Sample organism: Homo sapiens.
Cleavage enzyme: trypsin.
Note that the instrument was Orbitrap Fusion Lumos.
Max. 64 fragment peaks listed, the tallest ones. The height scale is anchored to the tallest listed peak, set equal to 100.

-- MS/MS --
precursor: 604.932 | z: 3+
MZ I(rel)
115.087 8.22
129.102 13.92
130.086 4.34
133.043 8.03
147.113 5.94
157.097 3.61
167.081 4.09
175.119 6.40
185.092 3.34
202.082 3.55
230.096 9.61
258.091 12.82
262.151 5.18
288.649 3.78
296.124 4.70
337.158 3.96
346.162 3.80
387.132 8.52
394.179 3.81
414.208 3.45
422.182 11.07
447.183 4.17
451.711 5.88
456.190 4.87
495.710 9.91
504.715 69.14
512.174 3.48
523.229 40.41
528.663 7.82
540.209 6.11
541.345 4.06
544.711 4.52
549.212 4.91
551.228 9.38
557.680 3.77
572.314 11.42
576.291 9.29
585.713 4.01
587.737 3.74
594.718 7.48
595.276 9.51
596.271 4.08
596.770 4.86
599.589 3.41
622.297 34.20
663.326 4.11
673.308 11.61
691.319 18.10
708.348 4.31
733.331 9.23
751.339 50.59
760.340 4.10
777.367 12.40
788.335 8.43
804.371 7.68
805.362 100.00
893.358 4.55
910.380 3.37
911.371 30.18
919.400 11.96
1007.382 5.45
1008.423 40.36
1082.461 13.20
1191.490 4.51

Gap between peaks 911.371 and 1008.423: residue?
The two peaks differ by 97.052; this matches proline (P), residue mass 97.053.

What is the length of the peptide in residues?
15 residues in total.

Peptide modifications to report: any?
Yes. On the peptide: carbamidomethylation on C4, carbamidomethylation on C9, deamidation on Q10 and carbamidomethylation on C13.

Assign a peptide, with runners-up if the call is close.
  RTSC(cam)VSNPC(cam)Q(deam)VTC(cam)SR, probability 99%

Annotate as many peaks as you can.
- 175.119: y1
- 262.151: y2
- 422.182: y3
- 523.229: y4
- 622.297: y5
- 751.339: y6
- 911.371: y7
- 456.190: y7++
- 1008.423: y8
- 504.715: y8++
- 691.319: b6
- 346.162: b6++
- 805.362: b7
- 451.711: b8++
- 1191.490: b10
- 733.331: y6-H2O
- 893.358: y7-H2O
- 447.183: y7-H2O++
- 495.710: y8-H2O++
- 673.308: b6-H2O
- 337.158: b6-H2O++
- 788.335: b7-NH3
- 394.179: b7-H2O++
- 587.737: b10-NH3++
- 663.326: a6
- 777.367: a7
- 202.082: internal-SN
- 230.096: internal-PC(cam)-CO
- 258.091: internal-PC(cam)
- 387.132: internal-PC(cam)Q(deam)
- 133.043: imm(C(cam))